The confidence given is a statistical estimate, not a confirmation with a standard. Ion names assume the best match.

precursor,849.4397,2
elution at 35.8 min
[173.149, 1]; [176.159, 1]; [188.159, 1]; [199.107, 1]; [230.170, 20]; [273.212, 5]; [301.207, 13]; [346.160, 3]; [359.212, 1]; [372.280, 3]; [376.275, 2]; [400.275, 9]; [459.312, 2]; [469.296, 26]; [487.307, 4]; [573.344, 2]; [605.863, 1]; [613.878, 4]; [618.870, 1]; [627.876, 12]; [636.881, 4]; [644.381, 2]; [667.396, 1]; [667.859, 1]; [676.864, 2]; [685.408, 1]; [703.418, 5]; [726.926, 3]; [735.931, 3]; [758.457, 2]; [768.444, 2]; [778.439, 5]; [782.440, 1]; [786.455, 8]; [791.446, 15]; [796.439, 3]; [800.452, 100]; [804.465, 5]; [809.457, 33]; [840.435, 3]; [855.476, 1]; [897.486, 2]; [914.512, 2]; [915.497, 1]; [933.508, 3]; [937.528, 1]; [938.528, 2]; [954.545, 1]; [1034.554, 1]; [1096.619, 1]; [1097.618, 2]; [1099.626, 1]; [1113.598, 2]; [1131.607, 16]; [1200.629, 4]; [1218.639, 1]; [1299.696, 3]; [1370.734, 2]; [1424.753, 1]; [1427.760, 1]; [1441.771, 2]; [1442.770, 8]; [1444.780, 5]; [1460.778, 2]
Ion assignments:
  346.160 y3
  703.418 y4
  804.465 y5
  933.508 y6
  1034.554 y7
  1131.607 y8
  301.207 b1
  400.275 b2
  676.864 b8++
  685.408 y4-H2O
  786.455 y5-H2O
  915.497 y6-H2O
  1113.598 y8-H2O
  1200.629 y9-H3PO4
  1299.696 y10-H3PO4
  469.296 b3-H3PO4
  667.396 b5-H3PO4
  796.439 b6-H3PO4
  897.486 b7-H3PO4
  627.876 b8-H3PO4++
  667.859 b8-H2O++
  726.926 b10-H3PO4++
  273.212 a1
  372.280 a2
  800.452 precursor-H3PO4++
  840.435 precursor-H2O++
  199.107 int PT
  459.312 int TK(+229.16)
  230.170 cleaved tag
Top hit: (+229.16)-AVS(+79.97)PTETK(+229.16)PTE - 99%
Mods: a TMT 6/10/11-plex tag on the N-terminus, phosphorylation on S3 and a TMT 6/10/11-plex tag on K8 | Elemental formula: C65[13C]8H123N14[15N]2O27P | Calculated monoisotopic mass: 1696.8690 Da | Precursor mass error: -2.5 ppm | Matched intensity: 68% | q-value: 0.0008 | Protein's organism: Mus musculus

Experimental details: The sample under study is from Mus musculus. Recorded for this sample: strain: C57BL/6J; material: quadriceps muscle; extract: TiO2 phosphopeptide enrichment (acetyl-lysine flow-through); sex: female; mixed groups: young, aged, aged + Corylin, pooled reference. The digesting enzyme was trypsin. The instrument was Orbitrap Fusion Lumos.